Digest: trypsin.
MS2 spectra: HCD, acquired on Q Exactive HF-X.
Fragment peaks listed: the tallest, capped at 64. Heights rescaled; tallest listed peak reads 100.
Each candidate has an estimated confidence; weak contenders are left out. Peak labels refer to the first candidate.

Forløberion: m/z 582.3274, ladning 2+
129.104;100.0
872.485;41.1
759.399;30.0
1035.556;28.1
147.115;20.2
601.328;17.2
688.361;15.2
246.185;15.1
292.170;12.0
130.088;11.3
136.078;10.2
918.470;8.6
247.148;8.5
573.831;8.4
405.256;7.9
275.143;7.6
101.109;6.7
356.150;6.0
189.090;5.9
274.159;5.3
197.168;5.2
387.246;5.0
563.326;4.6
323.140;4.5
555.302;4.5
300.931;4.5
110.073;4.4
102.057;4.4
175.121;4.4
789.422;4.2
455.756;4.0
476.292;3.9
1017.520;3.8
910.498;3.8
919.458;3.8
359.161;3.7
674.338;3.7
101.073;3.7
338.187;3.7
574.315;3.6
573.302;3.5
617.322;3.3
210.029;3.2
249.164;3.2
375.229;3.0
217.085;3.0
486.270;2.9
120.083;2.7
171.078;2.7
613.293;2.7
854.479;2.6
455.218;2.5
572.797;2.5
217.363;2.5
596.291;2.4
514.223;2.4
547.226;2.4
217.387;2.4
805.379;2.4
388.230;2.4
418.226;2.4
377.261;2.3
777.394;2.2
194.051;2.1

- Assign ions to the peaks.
  101.11 → a(1)
102.06 → imm(E)
129.10 → y(1)-H2O
130.09 → y(1)-NH3
136.08 → imm(Y)
147.12 → y(1)
246.19 → y(2)
274.16 → b(2)-H2O
275.14 → b(2)-NH3
292.17 → b(2)
356.15 → int. PEE
375.23 → y(3)
377.26 → a(3)
387.25 → b(3)-H2O
388.23 → b(3)-NH3
405.26 → b(3)
455.22 → int. PEEV
476.29 → b(4)
563.33 → b(5)
601.33 → y(5)
688.36 → y(6)
759.40 → y(7)
789.42 → b(7)
854.48 → y(8)-H2O
872.49 → y(8)
918.47 → b(8)
1035.56 → y(9)

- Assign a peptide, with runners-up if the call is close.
  KYIASPEEVK
ID confidence: confident
Other possibilities: none found

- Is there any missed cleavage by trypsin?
  Yes; the enzyme missed 1, after K1.

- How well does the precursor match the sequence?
  The error is +14.5 ppm, given a calculated m/z of 582.3190.